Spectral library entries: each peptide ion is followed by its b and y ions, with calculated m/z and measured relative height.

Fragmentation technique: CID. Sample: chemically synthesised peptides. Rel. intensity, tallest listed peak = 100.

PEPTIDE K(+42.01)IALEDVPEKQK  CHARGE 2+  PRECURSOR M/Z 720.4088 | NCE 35
(275.171, 4) (y2)
(284.197, 21) (b2)
(355.234, 39) (b3)
(356.697, 2) (b6++)
(403.266, 12) (y3)
(422.232, 2) (y7++)
(468.318, 13) (b4)
(486.753, 2) (y8++)
(519.279, 1) (b9++)
(532.309, 8) (y4)
(543.295, 2) (y9++)
(578.814, 25) (y10++)
(597.361, 13) (b5)
(629.362, 100) (y5)
(635.356, 8) (y11++)
(647.356, 3) (b11++)
(712.388, 32) (b6)
(728.430, 37) (y6)
(811.456, 28) (b7)
(843.457, 41) (y7)
(908.509, 3) (b8)
(972.500, 50) (y8)
(1037.551, 6) (b9)
(1085.584, 40) (y9)
(1156.621, 82) (y10)
(1165.646, 6) (b10)
(1269.705, 3) (y11)
(1293.705, 10) (b11)

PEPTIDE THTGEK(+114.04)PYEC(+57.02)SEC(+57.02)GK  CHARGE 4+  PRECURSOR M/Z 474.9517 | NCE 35
(182.586, 1) (y3++)
(199.095, 2) (b4++)
(204.134, 4) (y2)
(239.114, 4) (b2)
(247.107, 1) (y4++)
(263.616, 4) (b5++)
(290.623, 8) (y5++)
(340.162, 3) (b3)
(343.498, 3) (b8+++)
(364.165, 20) (y3)
(370.639, 20) (y6++)
(384.685, 100) (b6++)
(386.512, 21) (b9+++)
(397.183, 5) (b4)
(433.212, 12) (b7++)
(435.160, 8) (y7++)
(439.856, 29) (b10+++)
(457.860, 19) (y10+++)
(468.866, 5) (b11+++)
(493.208, 24) (y4)
(500.875, 1) (y11+++)
(511.881, 8) (b12+++)
(514.743, 24) (b8++)
(516.692, 7) (y8++)
(519.882, 2) (y12+++)
(526.226, 11) (b5)
(553.564, 3) (y13+++)
(565.218, 95) (y9++)
(579.265, 37) (b9++)
(580.240, 59) (y5)
(584.231, 4) (b14+++)
(599.251, 4) (y14+++)
(659.280, 27) (b10++)
(686.287, 9) (y10++)
(702.796, 6) (b11++)
(740.270, 11) (y6)
(767.317, 3) (b12++)
(768.363, 2) (b6)

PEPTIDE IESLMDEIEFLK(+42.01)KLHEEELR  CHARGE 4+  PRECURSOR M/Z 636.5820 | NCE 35
(243.134, 4) (b2)
(495.280, 1) (y11+++)
(657.346, 2) (y15+++)
(701.026, 8) (y16+++)
(738.721, 5) (y17+++)
(742.417, 1) (y11++)
(767.731, 100) (y18+++)
(806.938, 2) (y12++)
(810.746, 16) (y19+++)
(985.515, 1) (y15++)
(1051.035, 2) (y16++)

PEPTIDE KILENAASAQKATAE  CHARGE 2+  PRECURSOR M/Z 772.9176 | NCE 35
(219.098, 1) (y2)
(242.186, 3) (b2)
(320.145, 5) (y3)
(355.270, 9) (b3)
(370.719, 1) (b7++)
(391.182, 9) (y4)
(414.235, 2) (b8++)
(438.725, 2) (y9++)
(474.243, 2) (y10++)
(484.313, 16) (b4)
(513.783, 3) (b10++)
(519.277, 32) (y5)
(531.265, 2) (y11++)
(577.830, 5) (b11++)
(595.786, 8) (y12++)
(598.356, 9) (b5)
(613.349, 69) (b12++)
(647.336, 15) (y6)
(652.328, 15) (y13++)
(663.872, 92) (b13++)
(669.393, 25) (b6)
(699.391, 100) (b14++)
(708.870, 19) (y14++)
(718.373, 24) (y7)
(740.430, 76) (b7)
(805.405, 42) (y8)
(827.462, 28) (b8)
(876.442, 33) (y9)
(898.499, 35) (b9)
(947.479, 19) (y10)
(1026.558, 60) (b10)
(1061.522, 37) (y11)
(1154.653, 34) (b11)
(1190.565, 20) (y12)
(1225.690, 15) (b12)
(1303.649, 28) (y13)
(1326.738, 2) (b13)
(1416.733, 11) (y14)

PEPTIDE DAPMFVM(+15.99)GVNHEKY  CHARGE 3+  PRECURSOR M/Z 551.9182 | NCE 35
(187.071, 5) (b2)
(620.295, 14) (y10++)
(685.815, 14) (y11++)
(734.342, 100) (y12++)
(769.860, 9) (y13++)

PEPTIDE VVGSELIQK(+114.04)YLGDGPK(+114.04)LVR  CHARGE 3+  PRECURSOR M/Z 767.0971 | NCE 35
(256.166, 1) (b3)
(274.187, 2) (y2)
(363.735, 4) (y5++)
(387.271, 4) (y3)
(392.245, 11) (y6++)
(449.759, 2) (y7++)
(472.240, 1) (b5)
(478.270, 6) (y8++)
(534.806, 4) (b9++)
(585.324, 4) (b6)
(616.343, 7) (y10++)
(629.409, 4) (y4)
(672.880, 4) (b11++)
(698.408, 6) (b7)
(701.390, 32) (b12++)
(726.462, 8) (y5)
(737.412, 12) (y11++)
(758.904, 3) (b13++)
(783.484, 16) (y6)
(787.415, 1) (b14++)
(801.442, 7) (y12++)
(826.467, 4) (b8)
(835.941, 2) (b15++)
(857.984, 19) (y13++)
(898.510, 6) (y7)
(914.526, 16) (y14++)
(955.532, 20) (y8)
(957.010, 11) (b16++)
(979.047, 4) (y15++)
(1013.552, 1) (b17++)
(1022.563, 4) (y16++)
(1051.074, 100) (y17++)
(1063.086, 3) (b18++)
(1068.616, 6) (y9)
(1100.608, 3) (y18++)
(1231.679, 3) (y10)
(1344.752, 1) (b11)
(1516.801, 2) (b13)

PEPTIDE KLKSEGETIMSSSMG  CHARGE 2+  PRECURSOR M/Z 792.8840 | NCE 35
(242.186, 4) (b2)
(294.112, 3) (y3)
(370.281, 8) (b3)
(381.144, 3) (y4)
(386.714, 1) (b7++)
(437.237, 1) (b8++)
(457.313, 3) (b4)
(468.176, 13) (y5)
(493.779, 2) (b9++)
(559.300, 5) (b10++)
(586.356, 17) (b5)
(599.216, 29) (y6)
(602.816, 10) (b11++)
(643.377, 7) (b6)
(646.332, 17) (b12++)
(672.294, 28) (y13++)
(689.848, 60) (b13++)
(712.300, 12) (y7)
(728.837, 32) (y14++)
(755.368, 100) (b14++)
(772.420, 35) (b7)
(813.348, 6) (y8)
(873.468, 19) (b8)
(942.391, 5) (y9)
(986.552, 77) (b9)
(999.412, 6) (y10)
(1117.592, 80) (b10)
(1128.455, 4) (y11)
(1204.624, 32) (b11)
(1215.487, 10) (y12)
(1291.656, 16) (b12)
(1343.582, 10) (y13)
(1378.688, 11) (b13)
(1456.666, 12) (y14)

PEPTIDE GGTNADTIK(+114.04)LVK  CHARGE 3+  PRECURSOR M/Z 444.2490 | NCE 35
(147.113, 36) (y1)
(216.098, 3) (b3)
(246.181, 61) (y2)
(301.205, 37) (y4++)
(330.141, 2) (b4)
(357.747, 19) (y5++)
(359.265, 53) (y3)
(401.178, 14) (b5)
(408.271, 64) (y6++)
(465.785, 14) (y7++)
(486.741, 8) (b9++)
(501.303, 28) (y8++)
(516.205, 8) (b6)
(543.283, 12) (b10++)
(558.325, 45) (y9++)
(592.817, 9) (b11++)
(601.403, 100) (y4)
(608.848, 69) (y10++)
(617.253, 8) (b7)
(637.359, 6) (y11++)
(714.487, 8) (y5)
(730.337, 5) (b8)
(815.535, 2) (y6)

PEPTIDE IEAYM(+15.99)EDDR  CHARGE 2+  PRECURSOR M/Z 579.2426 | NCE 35
(175.119, 2) (y1)
(243.134, 32) (b2)
(290.146, 13) (y2)
(314.171, 11) (b3)
(341.129, 1) (y5++)
(405.173, 4) (y3)
(422.661, 2) (y6++)
(458.179, 10) (y7++)
(477.234, 4) (b4)
(522.701, 5) (y8++)
(534.215, 11) (y4)
(624.270, 3) (b5)
(681.251, 20) (y5)
(753.312, 2) (b6)
(844.314, 27) (y6)
(868.339, 13) (b7)
(915.351, 100) (y7)
(983.366, 3) (b8)
(1044.394, 8) (y8)